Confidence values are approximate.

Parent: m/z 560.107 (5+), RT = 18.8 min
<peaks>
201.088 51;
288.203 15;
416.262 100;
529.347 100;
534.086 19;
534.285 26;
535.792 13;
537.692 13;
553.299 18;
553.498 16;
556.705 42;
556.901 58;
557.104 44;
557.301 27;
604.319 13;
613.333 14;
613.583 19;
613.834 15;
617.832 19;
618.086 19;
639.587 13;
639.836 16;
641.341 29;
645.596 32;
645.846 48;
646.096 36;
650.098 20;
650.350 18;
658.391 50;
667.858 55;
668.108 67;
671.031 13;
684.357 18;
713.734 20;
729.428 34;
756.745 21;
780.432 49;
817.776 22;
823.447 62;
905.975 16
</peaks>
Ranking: {"KAEEAEKARLEQERAAKEAEIQRL": "90%"}
Modifications: none
Monoisotopic mass: 2795.4890 Da
Bond coverage: 9 of 23
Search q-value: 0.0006
Protein's organism: Nitrospira moscoviensis
Observed mass: 2795.499 Da
Order taken from the database: K1-E3, A5-E6, K7-A16, K17-E18, R23-L24
Ions assigned: y2 at 288.20 | y3 at 416.26 | y4 at 529.35 | y5 at 658.39 | y6 at 729.43 | y18^3+ at 713.73 | y20^3+ at 780.43 | y21^3+ at 823.45 | b16^2+ at 905.98 | b16^3+ at 604.32 | p-17^5+ at 556.71 | internal AE at 201.09 | p-17^5+ M+1 at 556.90 | p-17^5+ M+2 at 557.10 | p-17^5+ M+3 at 557.30

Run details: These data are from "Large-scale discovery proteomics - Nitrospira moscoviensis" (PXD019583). The sample material stems from Nitrospira moscoviensis. Experimental condition: strain: M-1; genome: NZ_CP011801.1; material: cells; medium: NOB mineral salts medium with nitrite; setting: membrane bioreactor, steady state; extract: membrane protein fraction (DDM solubilised). Protein cleavage by chymotrypsin. The experiment used Q Exactive as its mass spectrometer.